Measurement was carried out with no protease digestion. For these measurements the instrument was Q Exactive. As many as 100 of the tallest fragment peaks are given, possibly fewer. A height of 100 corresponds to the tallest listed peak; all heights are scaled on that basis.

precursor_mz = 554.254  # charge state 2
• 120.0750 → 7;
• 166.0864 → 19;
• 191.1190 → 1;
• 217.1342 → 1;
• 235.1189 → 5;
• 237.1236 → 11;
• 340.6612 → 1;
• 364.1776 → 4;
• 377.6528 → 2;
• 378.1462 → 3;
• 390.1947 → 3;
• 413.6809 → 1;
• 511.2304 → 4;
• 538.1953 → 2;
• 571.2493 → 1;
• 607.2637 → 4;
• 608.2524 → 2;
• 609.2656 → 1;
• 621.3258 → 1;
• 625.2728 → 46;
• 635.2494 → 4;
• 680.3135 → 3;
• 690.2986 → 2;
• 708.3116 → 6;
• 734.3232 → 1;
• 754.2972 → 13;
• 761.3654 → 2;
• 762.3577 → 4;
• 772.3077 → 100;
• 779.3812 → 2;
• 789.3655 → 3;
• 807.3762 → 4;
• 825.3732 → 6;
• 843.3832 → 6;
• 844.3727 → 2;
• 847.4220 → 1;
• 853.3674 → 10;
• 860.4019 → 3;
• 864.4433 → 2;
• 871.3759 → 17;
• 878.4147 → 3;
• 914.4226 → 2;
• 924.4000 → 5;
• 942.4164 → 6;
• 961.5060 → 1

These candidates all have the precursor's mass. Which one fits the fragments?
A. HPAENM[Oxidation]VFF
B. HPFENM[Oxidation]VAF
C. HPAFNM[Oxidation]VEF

B

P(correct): 99%
Assignments: 166.09 (y1), 235.12 (b2), 237.12 (y2), 364.18 (b3-H2O), 377.65 (b6-H2O++), 378.15 (b6-NH3++), 511.23 (b4), 538.20 (internal FENM[Oxidation]), 607.26 (b5-H2O), 608.25 (b5-NH3), 625.27 (b5), 635.25 (internal PFENM[Oxidation]), 708.31 (b6-CH4SO), 734.32 (internal PFENM[Oxidation]V), 754.30 (b6-H2O), 772.31 (b6), 807.38 (b7-CH4SO), 843.38 (a7), 853.37 (b7-H2O), 871.38 (b7), 878.41 (b8-CH4SO), 914.42 (a8), 924.40 (b8-H2O), 942.42 (b8)